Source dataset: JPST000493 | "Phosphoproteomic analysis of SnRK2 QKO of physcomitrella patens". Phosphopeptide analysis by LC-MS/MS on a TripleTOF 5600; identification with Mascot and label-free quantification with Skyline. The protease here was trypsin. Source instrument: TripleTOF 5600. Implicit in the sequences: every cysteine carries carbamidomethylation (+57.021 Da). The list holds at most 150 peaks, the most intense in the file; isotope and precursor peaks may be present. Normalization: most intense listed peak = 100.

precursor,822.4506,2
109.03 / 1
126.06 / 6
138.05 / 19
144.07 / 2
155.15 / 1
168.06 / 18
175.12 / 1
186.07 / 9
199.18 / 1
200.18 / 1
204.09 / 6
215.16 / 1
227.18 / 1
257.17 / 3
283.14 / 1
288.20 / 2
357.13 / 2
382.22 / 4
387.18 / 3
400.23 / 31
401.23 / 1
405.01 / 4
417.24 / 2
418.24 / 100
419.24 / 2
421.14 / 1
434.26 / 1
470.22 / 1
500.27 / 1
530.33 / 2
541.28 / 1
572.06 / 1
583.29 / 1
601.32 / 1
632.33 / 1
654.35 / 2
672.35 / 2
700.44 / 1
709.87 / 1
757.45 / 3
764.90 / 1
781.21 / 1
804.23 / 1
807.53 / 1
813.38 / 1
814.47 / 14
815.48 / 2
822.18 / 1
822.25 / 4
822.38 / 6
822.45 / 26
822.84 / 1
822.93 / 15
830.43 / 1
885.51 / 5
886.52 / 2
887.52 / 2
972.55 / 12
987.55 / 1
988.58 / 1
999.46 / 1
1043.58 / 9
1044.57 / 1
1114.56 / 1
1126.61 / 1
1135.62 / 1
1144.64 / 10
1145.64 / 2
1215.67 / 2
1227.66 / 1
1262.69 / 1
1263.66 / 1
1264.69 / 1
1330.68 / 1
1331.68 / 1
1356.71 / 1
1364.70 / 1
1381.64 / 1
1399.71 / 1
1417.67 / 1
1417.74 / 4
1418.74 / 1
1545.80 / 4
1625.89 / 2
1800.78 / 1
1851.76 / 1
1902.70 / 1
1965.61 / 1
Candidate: LISDATASAGGGLIELR
How sure: 0.99
Could also be: nothing close
Modified residues: none
Formula: C70H122N20O25
Explained intensity: 30%
Order not shown by the fragments: G12-L13
What each peak is:
175.12  y1
288.20  y2
417.24  y3
530.33  y4
700.44  y6
757.45  y7
814.47  y8
885.51  y9
972.55  y10
1043.58  y11
1144.64  y12
1215.67  y13
1330.68  y14
1417.74  y15
227.18  b2
500.27  b5
601.32  b6
672.35  b7
830.43  b9
1114.56  b13
1227.66  b14
1356.71  b15
434.26  y9-H2O++
1126.61  y12-H2O
1399.71  y15-H2O
654.35  b7-H2O
199.18  a2
822.45  precursor++
815.48  y8 M+1
886.52  y9 M+1
887.52  y9 M+2
1145.64  y12 M+1
1331.68  y14 M+1
1418.74  y15 M+1